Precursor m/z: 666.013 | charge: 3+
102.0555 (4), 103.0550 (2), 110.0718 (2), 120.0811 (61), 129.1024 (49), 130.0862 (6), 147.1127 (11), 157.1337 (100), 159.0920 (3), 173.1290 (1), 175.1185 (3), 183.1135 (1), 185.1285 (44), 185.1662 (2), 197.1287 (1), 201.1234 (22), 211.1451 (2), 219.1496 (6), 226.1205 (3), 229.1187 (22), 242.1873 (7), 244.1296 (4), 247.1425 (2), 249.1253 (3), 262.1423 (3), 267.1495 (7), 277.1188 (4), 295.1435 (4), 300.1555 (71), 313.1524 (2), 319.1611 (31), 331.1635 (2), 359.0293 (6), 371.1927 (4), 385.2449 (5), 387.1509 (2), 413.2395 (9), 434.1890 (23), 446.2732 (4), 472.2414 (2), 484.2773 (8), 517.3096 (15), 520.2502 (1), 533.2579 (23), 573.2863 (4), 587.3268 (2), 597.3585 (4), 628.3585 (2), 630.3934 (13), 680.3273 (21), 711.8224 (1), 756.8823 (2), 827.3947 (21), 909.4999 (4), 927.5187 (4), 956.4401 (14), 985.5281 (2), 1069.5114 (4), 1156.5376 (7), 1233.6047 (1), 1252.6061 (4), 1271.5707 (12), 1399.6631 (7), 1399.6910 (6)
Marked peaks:
147.1127,y1 +K
262.1423,y2 +D
319.1611,y3 +G
434.1890,y4 +D
533.2579,y5 +V
680.3273,y6 +F
827.3947,y7 +F
956.4401,y8 +E
1069.5114,y9 +I
1156.5376,y10 +S
1271.5707,y11 +D
1399.6631,y12 +K
756.8823,y13²⁺ +I
185.1285,b2 +AL
300.1555,b3 +D
413.2395,b4 +I
484.2773,b5 +A
597.3585,b6 +I
927.5187,b9 +KDS
129.1024,y1-H2O
130.0862,y1-NH3
244.1296,y2-H2O
909.4999,b9-H2O
157.1337,a2
385.2449,a4
173.1290,int. SI-CO
183.1135,int. SI-H2O
201.1234,int. SI
219.1496,int. FV-CO
229.1187,int. LD
242.1873,int. IK
247.1425,int. FV
249.1253,int. EF-CO
267.1495,int. FF-CO
277.1188,int. EF
295.1435,int. FF
313.1524,int. KDS-H2O
331.1635,int. KDS
387.1509,int. VDGD
102.0555,imm. E
120.0811,imm. F
Peptide call: ALDIAIKDSIEFFVDGDK
Certainty: confident
Molecular formula: C91H142N20O30
Calculated mass: 1995.0201 Da
Explained intensity: 88%
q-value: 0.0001
From protein: Putative transition state regulator Abh (abh, P39758)
Position in protein: 25-42
Species: Bacillus subtilis
Observed mass: 1995.017 Da
Order taken from the database: A1-L2

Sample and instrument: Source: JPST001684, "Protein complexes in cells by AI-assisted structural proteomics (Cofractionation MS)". Sample from Bacillus subtilis subsp. subtilis str. 168. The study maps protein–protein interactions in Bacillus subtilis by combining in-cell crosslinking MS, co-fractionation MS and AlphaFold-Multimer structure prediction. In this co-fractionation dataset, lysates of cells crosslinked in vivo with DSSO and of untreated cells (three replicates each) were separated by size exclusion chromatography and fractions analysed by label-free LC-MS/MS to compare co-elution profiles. Digestion enzyme: trypsin. Instrument for these spectra: Q Exactive.